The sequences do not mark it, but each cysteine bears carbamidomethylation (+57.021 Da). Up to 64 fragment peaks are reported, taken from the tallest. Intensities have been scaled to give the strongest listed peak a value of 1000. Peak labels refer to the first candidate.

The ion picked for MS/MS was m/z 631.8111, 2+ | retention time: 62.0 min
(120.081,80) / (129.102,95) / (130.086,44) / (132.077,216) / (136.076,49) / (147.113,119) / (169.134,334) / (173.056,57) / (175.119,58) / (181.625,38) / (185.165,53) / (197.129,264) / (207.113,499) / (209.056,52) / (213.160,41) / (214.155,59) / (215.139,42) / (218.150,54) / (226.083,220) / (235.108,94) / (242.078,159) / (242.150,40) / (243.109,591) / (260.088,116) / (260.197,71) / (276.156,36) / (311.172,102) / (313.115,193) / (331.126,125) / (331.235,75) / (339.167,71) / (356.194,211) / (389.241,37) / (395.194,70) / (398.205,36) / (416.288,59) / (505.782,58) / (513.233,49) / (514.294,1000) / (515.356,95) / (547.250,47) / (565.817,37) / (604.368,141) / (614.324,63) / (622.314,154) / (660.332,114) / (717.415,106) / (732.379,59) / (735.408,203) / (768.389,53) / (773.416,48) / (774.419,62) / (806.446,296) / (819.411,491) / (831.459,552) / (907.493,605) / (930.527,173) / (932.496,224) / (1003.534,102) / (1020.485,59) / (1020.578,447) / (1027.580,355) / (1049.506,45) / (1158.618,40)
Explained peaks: y1 +K = 147.113, y2 +E = 276.156, y3 +L = 389.241, y6 +DDL = 732.379, y7 +S = 819.411, y8 +I = 932.496, y9 +A = 1003.534, b2 +DG = 173.056, b3 +S = 260.088, b4 +A = 331.126, y1-H2O = 129.102, y1-NH3 = 130.086, b3-H2O = 242.078, b4-H2O = 313.115, b6-H2O = 513.233
Best match: DGSAISDDLLEK (confidence 99%)
Mods: none
Precursor mass error: +3.1 ppm
Bond coverage: 8 of 11
Measured neutral mass: 1261.608 Da
Looks chimeric with: NQLTAMSSVLAK, 2+, precursor 631.85. Ions: y2 = 218.150, b2 = 243.109, y3 = 331.235, b3 = 356.194, y6 = 604.368, y7 = 735.408, y8 = 806.446, y9 = 907.493, y10 = 1020.578

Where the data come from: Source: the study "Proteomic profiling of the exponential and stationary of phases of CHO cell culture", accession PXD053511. The analysed material came from Cricetulus griseus. Experimental condition: strain: CHO-K1GS (non-antibody producing); material: cell pellet; medium: CD FortiCHO with 4 mM L-glutamine; treatment: cycloheximide before harvest; dose: 100 µg/ml for 5 min; time: 96 h (exponential phase). Proteins were cut into peptides with trypsin. The peptide ions were fragmented by HCD; the mass spectrometer was Orbitrap Eclipse.